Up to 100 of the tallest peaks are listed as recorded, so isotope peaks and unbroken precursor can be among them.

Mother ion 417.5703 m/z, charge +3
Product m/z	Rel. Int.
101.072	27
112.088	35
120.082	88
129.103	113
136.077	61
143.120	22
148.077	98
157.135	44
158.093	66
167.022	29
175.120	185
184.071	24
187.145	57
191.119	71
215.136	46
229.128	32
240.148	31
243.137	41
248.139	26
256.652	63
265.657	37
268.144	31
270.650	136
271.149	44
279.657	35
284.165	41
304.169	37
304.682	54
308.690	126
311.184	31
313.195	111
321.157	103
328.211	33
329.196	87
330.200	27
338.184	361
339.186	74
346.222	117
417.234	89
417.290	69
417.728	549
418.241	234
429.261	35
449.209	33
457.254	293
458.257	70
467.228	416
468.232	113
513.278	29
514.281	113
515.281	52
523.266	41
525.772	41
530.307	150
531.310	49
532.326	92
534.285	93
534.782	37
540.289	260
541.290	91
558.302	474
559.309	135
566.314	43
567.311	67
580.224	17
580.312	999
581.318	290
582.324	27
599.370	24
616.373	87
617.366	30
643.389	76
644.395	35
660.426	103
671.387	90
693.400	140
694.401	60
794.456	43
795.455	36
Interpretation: RATQTIIEYR - very strong
Mods: none | Precursor mass error: +8.9 ppm | Share of listed intensity explained: 62% | Backbone bonds with an ion: 7 of 9 | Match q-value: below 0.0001 | Protein match: DNA-directed RNA polymerase subunit beta' (rpoC, A0A4P6HIE3) | Residues: 1051-1060 | Stretches of unproven order: R1-T3
Ions assigned:
y(1): 175.120
y(2): 338.184
y(3): 467.228
y(4): 580.312
y(5): 693.400
b(3): 329.196
b(4): 457.254
b(4)^2+: 229.128
b(5): 558.302
b(5)^2+: 279.657
b(6): 671.387
y(1)-NH3: 158.093
y(2)-NH3: 321.157
b(3)-H2O: 311.184
b(5)-H2O: 540.289
b(5)-H2O^2+: 270.650
a(4): 429.261
a(5): 530.307
a(6): 643.389
internal IE: 243.137
imm Q: 101.072
imm R-NH3: 112.088
imm Y: 136.077
b(5)-H2O^2+ isotope: 271.149
b(3) isotope: 330.200
y(2) isotope: 339.186
b(4) isotope: 458.257
y(3) isotope: 468.232
a(5) isotope: 531.310
b(5)-H2O isotope: 541.290
b(5) isotope: 559.309
y(4) isotope: 581.318
y(4) 2nd isotope: 582.324
a(6) isotope: 644.395
y(5) isotope: 694.401

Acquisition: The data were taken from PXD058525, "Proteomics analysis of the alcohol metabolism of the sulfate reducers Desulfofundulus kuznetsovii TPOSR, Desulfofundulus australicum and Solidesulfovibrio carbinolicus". Recorded for this sample: material: cells; genotype: wild type; treatment: electron donor: ethanol; dose: 20 mM; medium: sulfate basal medium with cobalt and vitamin B12; time: mid-exponential phase. Digested with trypsin. Instrument = Orbitrap Exploris 480; fragmentation = HCD.